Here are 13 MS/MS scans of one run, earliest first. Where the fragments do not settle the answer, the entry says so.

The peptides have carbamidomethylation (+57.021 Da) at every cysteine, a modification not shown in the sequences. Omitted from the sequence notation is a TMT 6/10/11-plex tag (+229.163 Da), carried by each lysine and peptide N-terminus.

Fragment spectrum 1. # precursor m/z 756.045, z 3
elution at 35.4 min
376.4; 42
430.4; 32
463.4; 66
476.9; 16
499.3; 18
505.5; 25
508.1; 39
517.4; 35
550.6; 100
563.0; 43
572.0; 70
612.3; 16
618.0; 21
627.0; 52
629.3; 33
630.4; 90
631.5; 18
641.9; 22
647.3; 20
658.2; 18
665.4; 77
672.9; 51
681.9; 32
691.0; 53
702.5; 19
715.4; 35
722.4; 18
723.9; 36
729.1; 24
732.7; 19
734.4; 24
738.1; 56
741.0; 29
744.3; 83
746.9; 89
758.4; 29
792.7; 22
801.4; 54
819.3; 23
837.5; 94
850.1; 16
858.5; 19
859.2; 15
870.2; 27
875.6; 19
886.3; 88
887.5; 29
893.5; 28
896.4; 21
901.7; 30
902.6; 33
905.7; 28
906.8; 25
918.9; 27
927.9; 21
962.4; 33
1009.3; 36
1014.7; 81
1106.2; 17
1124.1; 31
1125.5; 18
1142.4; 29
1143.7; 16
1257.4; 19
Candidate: SLSLQQQQDGDN(deam)GDSSK [probable]
Monoisotopic mass: 2265.1126 Da
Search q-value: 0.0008
Neutral mass: 2265.113 Da
Fragment ions: 376.4 (y1+); 463.4 (y2+); 550.6 (y3+); 665.4 (y4+); 722.4 (y5+); 837.5 (y6+); 476.9 (y7++); 505.5 (y8++); 563.0 (y9++); 627.0 (y10++); 691.0 (y11++); 819.3 (y13++); 875.6 (y14++); 918.9 (y15++); 430.4 (b2+); 517.4 (b3+); 630.4 (b4+); 758.4 (b5+); 1014.7 (b7+); 572.0 (b8++); 629.3 (b9++); 658.2 (b10++); 715.4 (b11++); 801.4 (b13++); 859.2 (b14++); 902.6 (b15++); 647.3 (y4-H2O+); 618.0 (y10-H2O++); 499.3 (b3-H2O+); 792.7 (b13-H2O++); 850.1 (b14-H2O++); 893.5 (b15-H2O++); 631.5 (b4+ iso1)

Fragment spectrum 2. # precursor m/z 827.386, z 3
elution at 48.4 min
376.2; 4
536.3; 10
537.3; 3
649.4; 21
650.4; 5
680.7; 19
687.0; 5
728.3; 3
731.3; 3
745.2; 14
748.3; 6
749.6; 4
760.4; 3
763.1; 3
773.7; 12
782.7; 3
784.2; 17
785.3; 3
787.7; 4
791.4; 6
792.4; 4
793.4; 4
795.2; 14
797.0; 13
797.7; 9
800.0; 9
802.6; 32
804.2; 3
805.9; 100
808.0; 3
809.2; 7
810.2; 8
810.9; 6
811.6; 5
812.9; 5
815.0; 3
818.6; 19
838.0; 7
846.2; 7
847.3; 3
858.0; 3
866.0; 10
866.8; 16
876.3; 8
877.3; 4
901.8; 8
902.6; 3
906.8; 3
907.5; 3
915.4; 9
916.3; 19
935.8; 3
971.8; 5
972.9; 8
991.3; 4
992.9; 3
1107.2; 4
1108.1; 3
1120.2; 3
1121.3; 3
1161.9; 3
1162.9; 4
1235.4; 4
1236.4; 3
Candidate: GWGNSDCTHDEDAGVICK as its M+1 isotope [probable]
Monoisotopic mass: 2478.1310 Da
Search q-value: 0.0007
Neutral mass: 2479.136 Da (M+1 peak)
Fragment ions: 376.2 (y1+); 536.3 (y2+); 649.4 (y3+); 748.3 (y4+); 991.3 (y7+); 731.3 (b5+); 846.2 (b6+); 680.7 (b10++); 745.2 (b11++); 802.6 (b12++); 838.0 (b13++); 916.3 (b15++); 866.0 (y13-H2O++ or b14++); 537.3 (y2+ iso1); 650.4 (y3+ iso1); 847.3 (b6+ iso1)

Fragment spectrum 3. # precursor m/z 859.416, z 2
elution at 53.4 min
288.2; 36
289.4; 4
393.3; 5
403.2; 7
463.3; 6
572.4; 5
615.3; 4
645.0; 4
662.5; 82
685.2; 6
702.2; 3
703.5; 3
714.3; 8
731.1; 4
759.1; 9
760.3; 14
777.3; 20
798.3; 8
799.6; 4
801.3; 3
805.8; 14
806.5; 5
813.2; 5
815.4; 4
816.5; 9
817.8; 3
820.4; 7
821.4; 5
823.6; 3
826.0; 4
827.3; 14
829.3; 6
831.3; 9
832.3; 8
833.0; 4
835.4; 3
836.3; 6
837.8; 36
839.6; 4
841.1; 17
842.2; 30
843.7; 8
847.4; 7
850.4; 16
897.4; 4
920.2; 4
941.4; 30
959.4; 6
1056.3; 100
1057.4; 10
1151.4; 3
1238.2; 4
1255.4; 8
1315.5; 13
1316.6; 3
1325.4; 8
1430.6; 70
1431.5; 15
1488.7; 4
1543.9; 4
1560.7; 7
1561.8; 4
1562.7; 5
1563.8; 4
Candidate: YSSFQVN(deam)GSDDIR [secure]
Monoisotopic mass: 1716.8158 Da
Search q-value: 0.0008
Neutral mass: 1716.817 Da
Fragment ions: 288.2 (y2+); 403.2 (y3+); 662.5 (y6+); 777.3 (y7+); 1151.4 (y10+); 1325.4 (y12+); 393.3 (b1+); 714.3 (b4+); 842.2 (b5+); 941.4 (b6+); 1056.3 (b7+); 1315.5 (b10+); 1430.6 (b11+); 760.3 (y7-NH3+); 850.4 (prec-H2O++); 1057.4 (b7+ iso1); 1316.6 (b10+ iso1); 1431.5 (b11+ iso1)

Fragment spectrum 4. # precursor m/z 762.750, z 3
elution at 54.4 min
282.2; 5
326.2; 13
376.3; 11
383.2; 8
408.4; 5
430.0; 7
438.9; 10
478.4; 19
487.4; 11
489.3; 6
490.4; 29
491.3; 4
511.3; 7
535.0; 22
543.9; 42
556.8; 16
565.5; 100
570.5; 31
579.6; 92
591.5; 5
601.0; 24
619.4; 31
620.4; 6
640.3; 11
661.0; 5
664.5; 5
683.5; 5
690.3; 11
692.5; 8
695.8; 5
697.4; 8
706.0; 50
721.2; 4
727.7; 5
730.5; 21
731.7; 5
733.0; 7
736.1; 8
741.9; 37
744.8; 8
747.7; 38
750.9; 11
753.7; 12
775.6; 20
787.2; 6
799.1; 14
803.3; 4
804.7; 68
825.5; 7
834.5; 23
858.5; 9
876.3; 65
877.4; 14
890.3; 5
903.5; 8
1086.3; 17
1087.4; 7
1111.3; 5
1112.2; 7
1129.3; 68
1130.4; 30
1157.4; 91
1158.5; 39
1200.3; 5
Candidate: STATGQTPLAPEVGGAENK [secure]
Monoisotopic mass: 2285.2269 Da
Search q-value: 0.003
Neutral mass: 2285.228 Da
Fragment ions: 376.3 (y1+); 490.4 (y2+); 619.4 (y3+); 690.3 (y4+); 804.7 (y6+); 903.5 (y7+); 565.5 (y9++); 601.0 (y10++); 706.0 (y12++); 489.3 (b3+); 775.6 (b6+); 876.3 (b7+); 438.9 (b7++); 487.4 (b8++); 543.9 (b9++); 1157.4 (b10+); 579.6 (b10++); 692.5 (b12++); 741.9 (b13++); 799.1 (b15++); 834.5 (b16++); 730.5 (y5-NH3+); 858.5 (b7-H2O+); 535.0 (b9-H2O++); 570.5 (b10-H2O++); 683.5 (b12-H2O++); 733.0 (b13-H2O++); 825.5 (b16-H2O++); 491.3 (y2+ iso1); 620.4 (y3+ iso1); 877.4 (b7+ iso1); 1158.5 (b10+ iso1)

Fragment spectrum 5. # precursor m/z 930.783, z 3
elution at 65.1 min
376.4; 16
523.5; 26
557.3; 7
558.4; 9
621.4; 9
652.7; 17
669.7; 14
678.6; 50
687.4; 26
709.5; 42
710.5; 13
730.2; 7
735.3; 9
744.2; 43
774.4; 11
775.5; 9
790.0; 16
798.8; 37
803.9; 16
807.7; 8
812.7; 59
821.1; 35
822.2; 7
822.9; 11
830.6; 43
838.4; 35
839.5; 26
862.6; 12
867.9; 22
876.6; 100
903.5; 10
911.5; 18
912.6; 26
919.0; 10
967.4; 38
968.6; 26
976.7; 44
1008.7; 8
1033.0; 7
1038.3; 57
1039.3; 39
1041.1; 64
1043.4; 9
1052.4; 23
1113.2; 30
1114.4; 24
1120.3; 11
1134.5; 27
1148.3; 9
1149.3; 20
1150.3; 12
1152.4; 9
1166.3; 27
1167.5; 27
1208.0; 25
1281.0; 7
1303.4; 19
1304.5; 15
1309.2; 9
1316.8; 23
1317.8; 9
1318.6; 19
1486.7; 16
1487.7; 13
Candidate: SQLESHSDQN(deam)MHQAEEWFK [favoured]; or SQLESHSDQNMHQ(deam)AEEWFK [outside chance]
Neutral mass: 2789.327 Da
Fragment ions (first sequence): 376.4 (y1+); 523.5 (y2+); 709.5 (y3+); 838.4 (y4+); 967.4 (y5+); 1038.3 (y6+); 1166.3 (y7+); 1303.4 (y8+); 1008.7 (y14++); 1052.4 (y15++); 558.4 (b3+); 687.4 (b4+); 774.4 (b5+); 911.5 (b6+); 1113.2 (b8+); 557.3 (b8++); 621.4 (b9++); 678.6 (b10++); 744.2 (b11++); 812.7 (b12++); 876.6 (b13++); 912.6 (b14++); 976.7 (b15++); 1041.1 (b16++); 1134.5 (b17++); 1208.0 (b18++); 1043.4 (y15-H2O++); 669.7 (b10-H2O++); 735.3 (b11-H2O++); 803.9 (b12-H2O++); 867.9 (b13-H2O++); 903.5 (b14-H2O++); 710.5 (y3+ iso1); 1039.3 (y6+ iso1); 1114.4 (b8+ iso1); 1304.5 (y8+ iso1)

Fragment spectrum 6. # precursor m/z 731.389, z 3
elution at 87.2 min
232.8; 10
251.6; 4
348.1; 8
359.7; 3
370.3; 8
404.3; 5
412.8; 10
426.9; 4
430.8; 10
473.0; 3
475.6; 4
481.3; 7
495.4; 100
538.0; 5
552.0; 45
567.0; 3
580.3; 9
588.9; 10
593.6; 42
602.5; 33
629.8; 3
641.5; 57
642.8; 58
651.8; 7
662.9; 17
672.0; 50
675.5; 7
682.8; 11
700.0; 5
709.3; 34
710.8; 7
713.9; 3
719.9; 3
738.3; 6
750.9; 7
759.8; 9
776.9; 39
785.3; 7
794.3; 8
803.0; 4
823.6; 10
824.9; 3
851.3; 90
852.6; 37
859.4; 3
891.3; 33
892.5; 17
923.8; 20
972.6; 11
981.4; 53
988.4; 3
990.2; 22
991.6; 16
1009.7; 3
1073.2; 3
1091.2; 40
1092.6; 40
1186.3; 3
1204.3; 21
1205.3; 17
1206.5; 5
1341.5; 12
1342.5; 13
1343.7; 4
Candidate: EAPNPIHLTVDTSLQN(deam)GR [probable]
Monoisotopic mass: 2191.1436 Da
Neutral mass: 2191.145 Da
Fragment ions: 891.3 (y8+); 990.2 (y9+); 495.4 (y9++); 1091.2 (y10+); 1204.3 (y11+); 602.5 (y11++); 1341.5 (y12+); 738.3 (b5+); 851.3 (b6+); 988.4 (b7+); 709.3 (b11++); 759.8 (b12++); 803.0 (b13++); 859.4 (b14++); 923.8 (b15++); 981.4 (b16++); 1205.3 (y11+ iso1)

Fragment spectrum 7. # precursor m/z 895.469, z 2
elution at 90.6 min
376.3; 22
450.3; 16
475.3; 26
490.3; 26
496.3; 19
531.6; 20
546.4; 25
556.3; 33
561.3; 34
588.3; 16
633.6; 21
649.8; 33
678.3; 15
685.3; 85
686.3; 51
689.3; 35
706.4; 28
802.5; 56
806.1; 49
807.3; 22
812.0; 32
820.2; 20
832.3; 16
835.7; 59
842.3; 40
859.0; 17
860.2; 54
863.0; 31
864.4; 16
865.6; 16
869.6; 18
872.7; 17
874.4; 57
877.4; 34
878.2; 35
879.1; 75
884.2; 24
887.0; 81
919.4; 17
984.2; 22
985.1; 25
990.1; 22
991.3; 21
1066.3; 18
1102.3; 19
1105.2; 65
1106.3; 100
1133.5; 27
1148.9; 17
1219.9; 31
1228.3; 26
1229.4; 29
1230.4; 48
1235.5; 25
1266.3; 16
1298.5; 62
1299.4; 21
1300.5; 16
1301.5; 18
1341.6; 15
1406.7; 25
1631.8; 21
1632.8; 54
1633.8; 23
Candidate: GYINEAIDEGNPLR [uncertain]
Neutral mass: 1788.923 Da
Fragment ions: 556.3 (y5+); 685.3 (y6+); 450.3 (b2+); 877.4 (b6+)

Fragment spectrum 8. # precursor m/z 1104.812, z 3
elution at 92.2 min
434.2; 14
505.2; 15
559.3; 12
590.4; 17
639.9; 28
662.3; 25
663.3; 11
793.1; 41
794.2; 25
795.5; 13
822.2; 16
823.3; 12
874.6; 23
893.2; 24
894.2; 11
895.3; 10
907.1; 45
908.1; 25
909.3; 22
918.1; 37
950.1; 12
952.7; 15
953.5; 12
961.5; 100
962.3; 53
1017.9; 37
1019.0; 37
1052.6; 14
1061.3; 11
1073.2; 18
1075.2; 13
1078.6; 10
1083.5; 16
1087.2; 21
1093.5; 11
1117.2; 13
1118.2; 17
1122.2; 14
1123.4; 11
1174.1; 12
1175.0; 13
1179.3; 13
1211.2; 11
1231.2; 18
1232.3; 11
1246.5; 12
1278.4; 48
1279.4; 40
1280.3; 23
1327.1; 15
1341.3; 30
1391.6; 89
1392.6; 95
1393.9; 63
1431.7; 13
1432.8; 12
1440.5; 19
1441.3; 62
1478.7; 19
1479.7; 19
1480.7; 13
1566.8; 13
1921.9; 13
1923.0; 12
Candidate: TSMICAGGDGVISSCN(-nh3)GDSGGPLNCQASDGR [favoured]
Neutral mass: 3311.414 Da
Fragment ions: 434.2 (y4+); 505.2 (y5+); 793.1 (y7+); 907.1 (y8+); 1117.2 (y10+); 559.3 (y10++); 1231.2 (y12+); 874.6 (y17++); 918.1 (y18++); 961.5 (y19++); 1017.9 (y20++); 662.3 (b4+); 822.2 (b5+); 893.2 (b6+); 950.1 (b7+); 1122.2 (b9+); 1179.3 (b10+); 1278.4 (b11+); 1391.6 (b12+); 1478.7 (b13+); 1440.5 (b27++); 663.3 (b4+ iso1); 894.2 (b6+ iso1); 908.1 (y8+ iso1); 1123.4 (b9+ iso1); 1232.3 (y12+ iso1); 1279.4 (b11+ iso1); 1392.6 (b12+ iso1); 1479.7 (b13+ iso1)

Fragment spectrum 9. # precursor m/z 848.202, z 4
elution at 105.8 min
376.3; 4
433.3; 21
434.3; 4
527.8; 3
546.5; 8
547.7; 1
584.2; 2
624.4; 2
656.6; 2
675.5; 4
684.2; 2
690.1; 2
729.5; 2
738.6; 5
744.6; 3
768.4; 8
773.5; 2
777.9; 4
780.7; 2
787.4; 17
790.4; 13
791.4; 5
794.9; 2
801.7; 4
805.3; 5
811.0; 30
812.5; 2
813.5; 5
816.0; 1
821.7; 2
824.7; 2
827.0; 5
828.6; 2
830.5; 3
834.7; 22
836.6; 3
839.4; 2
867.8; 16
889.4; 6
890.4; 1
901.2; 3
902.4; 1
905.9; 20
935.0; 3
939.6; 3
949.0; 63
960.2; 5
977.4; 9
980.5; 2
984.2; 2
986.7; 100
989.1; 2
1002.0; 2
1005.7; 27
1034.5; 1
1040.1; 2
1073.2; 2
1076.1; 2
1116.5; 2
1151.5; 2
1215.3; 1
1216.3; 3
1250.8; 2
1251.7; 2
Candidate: SLQEVDEQPQHPLHVTYAGAAVDELGK [secure]
Monoisotopic mass: 3388.7669 Da
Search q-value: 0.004
Neutral mass: 3388.779 Da
Fragment ions: 376.3 (y1+); 433.3 (y2+); 546.5 (y3+); 675.5 (y4+); 790.4 (y5+); 787.4 (b19+++); 811.0 (b20+++); 834.7 (b21+++); 867.8 (b22+++); 905.9 (b23+++); 949.0 (b24+++); 986.7 (b25+++); 1005.7 (b26+++); 768.4 (b5-H2O+ or b18+++); 434.3 (y2+ iso1); 547.7 (y3+ iso1); 791.4 (y5+ iso1)

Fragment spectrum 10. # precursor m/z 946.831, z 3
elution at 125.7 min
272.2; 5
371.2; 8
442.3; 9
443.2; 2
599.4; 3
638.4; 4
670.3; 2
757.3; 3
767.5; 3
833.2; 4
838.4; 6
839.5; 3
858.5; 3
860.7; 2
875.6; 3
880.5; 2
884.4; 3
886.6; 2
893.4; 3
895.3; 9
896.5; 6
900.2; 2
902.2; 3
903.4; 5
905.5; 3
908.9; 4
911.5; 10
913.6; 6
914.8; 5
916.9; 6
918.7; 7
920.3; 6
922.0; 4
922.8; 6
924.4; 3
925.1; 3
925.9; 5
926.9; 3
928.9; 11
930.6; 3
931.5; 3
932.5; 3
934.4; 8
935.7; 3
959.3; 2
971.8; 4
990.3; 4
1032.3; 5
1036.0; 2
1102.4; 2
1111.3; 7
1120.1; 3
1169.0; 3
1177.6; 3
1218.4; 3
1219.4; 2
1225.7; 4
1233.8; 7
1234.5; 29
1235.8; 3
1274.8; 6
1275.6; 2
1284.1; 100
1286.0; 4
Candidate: IVPVEAGPPETGATNSETTSADLVPR as its M+1 isotope [probable]
Monoisotopic mass: 2836.4657 Da
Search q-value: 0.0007
Neutral mass: 2837.471 Da (M+1 peak)
Fragment ions: 272.2 (y2+); 371.2 (y3+); 599.4 (y5+); 858.5 (y8+); 1036.0 (y21++); 442.3 (b2+); 638.4 (b4+); 767.5 (b5+); 895.3 (b7+); 1120.1 (b21++); 1177.6 (b22++); 1234.5 (b23++); 1284.1 (b24++); 443.2 (b2+ iso1); 896.5 (b7+ iso1)

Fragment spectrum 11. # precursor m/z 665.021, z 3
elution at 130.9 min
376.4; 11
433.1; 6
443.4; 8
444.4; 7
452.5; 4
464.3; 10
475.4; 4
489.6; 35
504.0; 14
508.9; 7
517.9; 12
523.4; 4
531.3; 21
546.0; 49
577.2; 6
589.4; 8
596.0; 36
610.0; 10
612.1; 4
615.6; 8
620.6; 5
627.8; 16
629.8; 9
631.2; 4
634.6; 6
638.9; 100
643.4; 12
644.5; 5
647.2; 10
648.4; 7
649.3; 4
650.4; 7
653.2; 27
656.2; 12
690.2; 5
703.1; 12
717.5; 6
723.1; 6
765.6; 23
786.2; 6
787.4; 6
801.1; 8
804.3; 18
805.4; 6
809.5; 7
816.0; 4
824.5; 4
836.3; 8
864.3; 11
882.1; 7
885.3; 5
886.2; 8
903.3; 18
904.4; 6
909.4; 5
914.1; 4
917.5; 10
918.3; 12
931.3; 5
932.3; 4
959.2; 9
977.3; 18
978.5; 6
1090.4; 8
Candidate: YINEN(deam)LIVNTDELGR [uncertain]; or YIN(deam)ENLIVNTDELGR [outside chance]
The fragments leave the site open.
Neutral mass: 1992.041 Da
Fragment ions (first sequence): 690.2 (y6+); 804.3 (y7+); 903.3 (y8+); 801.1 (y14++); 864.3 (b5+); 977.3 (b6+); 1090.4 (b7+); 546.0 (b7++); 703.1 (b10++); 643.4 (b9-H2O++); 805.4 (y7+ iso1); 904.4 (y8+ iso1); 978.5 (b6+ iso1)

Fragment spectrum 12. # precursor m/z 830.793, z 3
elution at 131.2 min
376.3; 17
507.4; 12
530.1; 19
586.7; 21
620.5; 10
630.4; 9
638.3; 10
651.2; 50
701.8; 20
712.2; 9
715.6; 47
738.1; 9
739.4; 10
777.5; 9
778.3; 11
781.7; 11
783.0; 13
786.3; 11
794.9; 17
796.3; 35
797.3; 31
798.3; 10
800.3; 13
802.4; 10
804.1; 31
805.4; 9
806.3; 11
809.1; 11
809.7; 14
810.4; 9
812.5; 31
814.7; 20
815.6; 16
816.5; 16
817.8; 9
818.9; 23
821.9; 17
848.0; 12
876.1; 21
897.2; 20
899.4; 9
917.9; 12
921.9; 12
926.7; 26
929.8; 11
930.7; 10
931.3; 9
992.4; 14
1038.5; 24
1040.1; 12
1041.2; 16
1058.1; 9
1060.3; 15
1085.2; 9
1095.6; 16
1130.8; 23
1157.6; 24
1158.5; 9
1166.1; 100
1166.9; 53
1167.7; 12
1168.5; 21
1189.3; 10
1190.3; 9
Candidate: AISEAKLEEYTGTMMK as its M+1 isotope [secure]
Monoisotopic mass: 2488.3526 Da
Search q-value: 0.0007
Neutral mass: 2489.357 Da (M+1 peak)
Fragment ions: 376.3 (y1+); 507.4 (y2+); 638.3 (y3+); 739.4 (y4+); 796.3 (y5+); 1038.5 (y14++); 630.4 (b4+); 530.1 (b6++); 651.2 (b8++); 715.6 (b9++); 876.1 (b12++); 926.7 (b13++)

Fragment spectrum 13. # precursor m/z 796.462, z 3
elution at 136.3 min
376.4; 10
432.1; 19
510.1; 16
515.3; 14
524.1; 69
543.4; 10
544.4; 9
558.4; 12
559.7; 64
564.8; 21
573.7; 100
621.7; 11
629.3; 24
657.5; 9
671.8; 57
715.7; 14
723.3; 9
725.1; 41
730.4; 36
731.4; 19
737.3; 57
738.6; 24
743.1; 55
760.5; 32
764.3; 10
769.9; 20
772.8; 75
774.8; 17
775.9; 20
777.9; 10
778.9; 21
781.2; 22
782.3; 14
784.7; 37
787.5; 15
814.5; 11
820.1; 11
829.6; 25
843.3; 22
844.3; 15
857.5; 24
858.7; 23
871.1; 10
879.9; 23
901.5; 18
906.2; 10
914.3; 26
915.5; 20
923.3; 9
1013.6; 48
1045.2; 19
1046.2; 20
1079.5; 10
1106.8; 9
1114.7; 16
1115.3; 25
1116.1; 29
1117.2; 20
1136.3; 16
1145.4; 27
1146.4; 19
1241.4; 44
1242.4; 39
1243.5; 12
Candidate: QKFPSVPVMALTATANPR as its M+1 isotope [favoured]; or Q(deam)KFPSVPVMALTATANPR [outside chance]
Either deamidation, or the instrument picked a heavier isotope.
Neutral mass: 2386.364 Da (M+1 peak)
Fragment ions (first sequence): 730.4 (y7+); 843.3 (y8+); 914.3 (y9+); 1045.2 (y10+); 1241.4 (y12+); 1046.2 (b5+); 524.1 (b5++); 1145.4 (b6+); 573.7 (b6++); 737.3 (b9++); 772.8 (b10++); 621.7 (b7++ or y12++); 731.4 (y7+ iso1); 1146.4 (b6+ iso1); 1242.4 (y12+ iso1)

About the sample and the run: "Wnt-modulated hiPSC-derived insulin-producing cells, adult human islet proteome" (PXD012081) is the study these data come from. Organism of origin: Homo sapiens. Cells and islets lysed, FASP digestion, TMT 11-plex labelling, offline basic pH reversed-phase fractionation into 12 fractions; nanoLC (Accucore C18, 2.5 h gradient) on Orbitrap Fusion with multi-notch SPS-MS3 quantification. Sample details: run type: fraction series; material: hiPSC-derived pancreatic endocrine cells and adult pancreatic islets (mixed in TMT pool); extract: basic pH reversed-phase peptide fraction. Cleaved with trypsin. Acquired on Orbitrap Fusion with CID. The fragment scans are low resolution (about ±0.5 m/z).